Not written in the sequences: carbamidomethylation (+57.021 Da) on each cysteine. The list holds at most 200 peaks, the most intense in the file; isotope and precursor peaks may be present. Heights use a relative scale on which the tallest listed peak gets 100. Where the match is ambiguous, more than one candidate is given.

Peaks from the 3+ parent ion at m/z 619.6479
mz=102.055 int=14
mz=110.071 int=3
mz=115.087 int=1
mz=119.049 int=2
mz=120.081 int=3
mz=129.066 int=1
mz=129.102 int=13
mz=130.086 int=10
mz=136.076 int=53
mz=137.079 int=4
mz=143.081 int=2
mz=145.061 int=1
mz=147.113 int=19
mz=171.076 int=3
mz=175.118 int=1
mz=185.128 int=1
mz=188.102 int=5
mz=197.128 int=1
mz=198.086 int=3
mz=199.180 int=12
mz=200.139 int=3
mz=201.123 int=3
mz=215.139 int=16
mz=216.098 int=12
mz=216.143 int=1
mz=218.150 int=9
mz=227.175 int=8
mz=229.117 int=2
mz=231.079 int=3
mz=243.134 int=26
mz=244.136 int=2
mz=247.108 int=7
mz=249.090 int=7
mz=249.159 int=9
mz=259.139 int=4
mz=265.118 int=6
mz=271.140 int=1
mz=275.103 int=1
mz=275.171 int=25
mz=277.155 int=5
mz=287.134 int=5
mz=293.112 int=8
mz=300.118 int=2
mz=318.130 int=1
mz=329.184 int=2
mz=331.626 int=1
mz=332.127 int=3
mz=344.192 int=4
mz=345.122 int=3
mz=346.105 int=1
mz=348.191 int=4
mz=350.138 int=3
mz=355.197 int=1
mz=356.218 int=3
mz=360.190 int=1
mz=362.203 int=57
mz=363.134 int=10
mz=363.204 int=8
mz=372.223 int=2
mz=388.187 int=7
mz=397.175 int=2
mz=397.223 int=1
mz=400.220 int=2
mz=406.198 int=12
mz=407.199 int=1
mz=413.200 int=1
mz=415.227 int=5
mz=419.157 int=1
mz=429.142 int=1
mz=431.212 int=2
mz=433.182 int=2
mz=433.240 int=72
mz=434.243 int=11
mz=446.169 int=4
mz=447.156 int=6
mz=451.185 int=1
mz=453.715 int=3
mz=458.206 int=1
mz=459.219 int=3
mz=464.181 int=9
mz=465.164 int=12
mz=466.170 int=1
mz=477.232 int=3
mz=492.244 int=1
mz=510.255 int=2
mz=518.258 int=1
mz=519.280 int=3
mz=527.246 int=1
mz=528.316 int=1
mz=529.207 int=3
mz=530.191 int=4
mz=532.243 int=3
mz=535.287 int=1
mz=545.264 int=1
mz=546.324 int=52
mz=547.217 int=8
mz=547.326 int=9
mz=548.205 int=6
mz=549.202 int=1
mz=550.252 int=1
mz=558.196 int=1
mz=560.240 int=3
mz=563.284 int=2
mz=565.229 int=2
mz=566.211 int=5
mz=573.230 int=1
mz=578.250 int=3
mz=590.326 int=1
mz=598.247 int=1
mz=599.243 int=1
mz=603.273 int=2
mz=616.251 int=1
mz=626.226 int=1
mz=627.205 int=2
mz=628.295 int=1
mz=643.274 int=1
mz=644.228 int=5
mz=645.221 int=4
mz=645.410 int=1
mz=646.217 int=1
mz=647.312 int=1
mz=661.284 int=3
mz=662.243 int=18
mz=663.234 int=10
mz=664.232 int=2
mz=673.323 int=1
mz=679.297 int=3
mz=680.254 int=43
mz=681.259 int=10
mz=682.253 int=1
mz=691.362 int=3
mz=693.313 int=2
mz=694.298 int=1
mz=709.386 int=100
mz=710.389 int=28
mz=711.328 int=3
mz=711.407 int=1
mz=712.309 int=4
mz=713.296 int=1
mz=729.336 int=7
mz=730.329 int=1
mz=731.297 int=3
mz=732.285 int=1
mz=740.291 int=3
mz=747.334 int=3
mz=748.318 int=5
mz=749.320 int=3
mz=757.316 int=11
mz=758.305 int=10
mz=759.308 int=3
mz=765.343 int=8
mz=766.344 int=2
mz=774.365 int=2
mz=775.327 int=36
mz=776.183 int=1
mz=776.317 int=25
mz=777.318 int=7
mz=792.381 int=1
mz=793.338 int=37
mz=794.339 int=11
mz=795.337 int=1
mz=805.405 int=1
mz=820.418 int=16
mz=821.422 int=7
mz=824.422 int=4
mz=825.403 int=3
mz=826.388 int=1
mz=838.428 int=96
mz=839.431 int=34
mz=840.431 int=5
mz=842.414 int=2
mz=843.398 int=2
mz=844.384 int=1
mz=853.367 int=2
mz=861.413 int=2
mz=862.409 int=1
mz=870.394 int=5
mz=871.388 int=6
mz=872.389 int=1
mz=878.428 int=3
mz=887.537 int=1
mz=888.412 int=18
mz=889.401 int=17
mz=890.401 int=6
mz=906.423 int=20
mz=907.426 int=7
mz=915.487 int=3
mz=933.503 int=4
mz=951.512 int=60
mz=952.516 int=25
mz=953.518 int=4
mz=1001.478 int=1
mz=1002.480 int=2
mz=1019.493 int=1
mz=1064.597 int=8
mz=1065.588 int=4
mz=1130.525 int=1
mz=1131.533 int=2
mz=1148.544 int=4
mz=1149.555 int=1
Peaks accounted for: 102.055 (immonium E); 129.066 (int. GA); 129.102 (y1-H2O); 130.086 (y1-NH3); 136.076 (immonium Y); 137.079 (immonium Y iso1); 145.061 (int. SG); 147.113 (y1); 185.128 (int. LA); 188.102 (a2); 198.086 (b2-H2O); 199.180 (int. IL-CO); 200.139 (y2-H2O); 201.123 (y2-NH3); 215.139 (int. LE-CO); 216.098 (b2); 216.143 (int. LE-CO iso1); 218.150 (y2); 227.175 (int. IL); 229.117 (int. DI); 231.079 (int. TM[+15.9949]-H2O); 243.134 (int. LE); 244.136 (int. LE iso1); 249.090 (int. TM[+15.9949]); 249.159 (int. YL-CO); 265.118 (int. EY-CO); 275.103 (int. EY-H2O); 275.171 (y3); 277.155 (int. YL); 287.134 (int. ASGA); 293.112 (int. EY); 300.118 (int. TTD-H2O); 318.130 (int. TTD); 329.184 (int. LASG); 332.127 (int. TM[+15.9949]T-H2O); 344.192 (y4-H2O); 345.122 (b3-H2O); 346.105 (b3-NH3); 348.191 (int. YLA); 350.138 (int. TM[+15.9949]T); 355.197 (y7++); 356.218 (int. LLE); 362.203 (y4); 363.134 (b3); 363.204 (y4 iso1); 388.187 (int. LEY-H2O); 406.198 (int. LEY); 407.199 (int. LEY iso1); 415.227 (y5-H2O); 431.212 (int. TTDI); 433.240 (y5); 434.243 (y5 iso1); 446.169 (b4-H2O); 447.156 (b4-NH3); 451.185 (int. TM[+15.9949]TT); 464.181 (b4); 465.164 (int. M[+15.9949]TTD); 466.170 (int. M[+15.9949]TTD iso1); 477.232 (int. EYLA); 519.280 (int. LLEY); 528.316 (y6-H2O); 546.324 (y6); 547.217 (b5-H2O); 547.326 (y6 iso1); 548.205 (b5-NH3); 565.229 (b5); 662.243 (b6-H2O); 663.234 (b6-NH3); 664.232 (b6-NH3 iso1); 680.254 (b6); 681.259 (b6 iso1); 709.386 (y7); 710.389 (y7 iso1); 729.336 (b7-CH4SO); 765.343 (a7); 766.344 (a7 iso1); 775.327 (b7-H2O); 776.317 (b7-NH3); 777.318 (b7-NH3 iso1); 793.338 (b7); 794.339 (b7 iso1); 795.337 (b7 iso2); 820.418 (y8-H2O); 821.422 (y8-H2O iso1); 838.428 (y8); 839.431 (y8 iso1); 840.431 (y8 iso2); 878.428 (a8); 888.412 (b8-H2O); 889.401 (b8-NH3); 890.401 (b8-NH3 iso1); 906.423 (b8); 907.426 (b8 iso1); 933.503 (y9-H2O); 951.512 (y9); 952.516 (y9 iso1); 953.518 (y9 iso2); 1002.480 (b9-NH3); 1064.597 (y10); 1148.544 (b10); 1149.555 (b10 iso1)
Best hit: NTM[+15.9949]TTDILLEYLASGAK
Probability correct: 0.99
Modified residues: oxidation on M3; Formula: C80H133N19O29S; Calculated mass: 1855.9237 Da; Precursor mass error: -1.0 ppm; Explained intensity: 85%; Cleavages seen: 15 of 16; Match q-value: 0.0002

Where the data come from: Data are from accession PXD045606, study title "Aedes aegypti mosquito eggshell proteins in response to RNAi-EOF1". The sample material stems from Aedes aegypti aegypti. Recorded for this sample: material: eggshell from mature ovarian follicles; extract: 6 M guanidine hydrochloride extraction, gel band; time: 4 days after blood meal. Digested with trypsin. Mass spectrometer: Q Exactive Plus.